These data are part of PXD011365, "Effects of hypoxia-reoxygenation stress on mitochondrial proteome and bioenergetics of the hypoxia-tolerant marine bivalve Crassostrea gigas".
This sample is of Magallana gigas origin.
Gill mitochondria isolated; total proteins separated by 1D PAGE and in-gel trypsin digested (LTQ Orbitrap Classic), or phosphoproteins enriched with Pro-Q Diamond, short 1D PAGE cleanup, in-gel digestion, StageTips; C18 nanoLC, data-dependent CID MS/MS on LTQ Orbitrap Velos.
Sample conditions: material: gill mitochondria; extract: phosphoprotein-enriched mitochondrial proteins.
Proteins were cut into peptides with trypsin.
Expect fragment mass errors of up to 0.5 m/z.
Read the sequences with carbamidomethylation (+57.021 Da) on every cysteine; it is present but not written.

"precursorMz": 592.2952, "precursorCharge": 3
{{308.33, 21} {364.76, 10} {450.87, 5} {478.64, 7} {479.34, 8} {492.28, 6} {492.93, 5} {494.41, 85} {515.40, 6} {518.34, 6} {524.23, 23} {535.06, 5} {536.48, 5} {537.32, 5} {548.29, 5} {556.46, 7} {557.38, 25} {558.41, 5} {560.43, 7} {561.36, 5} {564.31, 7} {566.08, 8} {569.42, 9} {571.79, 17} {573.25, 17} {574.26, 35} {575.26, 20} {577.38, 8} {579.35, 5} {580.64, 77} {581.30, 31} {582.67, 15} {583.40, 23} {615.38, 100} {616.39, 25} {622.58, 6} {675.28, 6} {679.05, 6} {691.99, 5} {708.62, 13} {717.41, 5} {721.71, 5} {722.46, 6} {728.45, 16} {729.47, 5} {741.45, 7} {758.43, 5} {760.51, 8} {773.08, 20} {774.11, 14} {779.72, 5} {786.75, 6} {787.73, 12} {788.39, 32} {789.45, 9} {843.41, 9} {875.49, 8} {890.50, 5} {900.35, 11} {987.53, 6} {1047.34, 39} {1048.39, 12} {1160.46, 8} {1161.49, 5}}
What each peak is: 308.33 y5^2, 364.76 y6^2, 450.87 b8^2, 518.34 y4, 524.23 b9^2, 571.79 b10-18^2, 580.64 b10^2, 615.38 y5, 616.39 y5+i, 728.45 y6, 729.47 y6+i, 875.49 y7, 900.35 b8, 1047.34 b9, 1048.39 b9+i, 1160.46 b10, 1161.49 b10+i
Possible sequences:
1) SEENDPDLFLPVMLR [99%]
PTMs: none
Precursor error: +1.7 ppm
Share of listed intensity explained: 41%
Backbone bonds with an ion: 4 of 14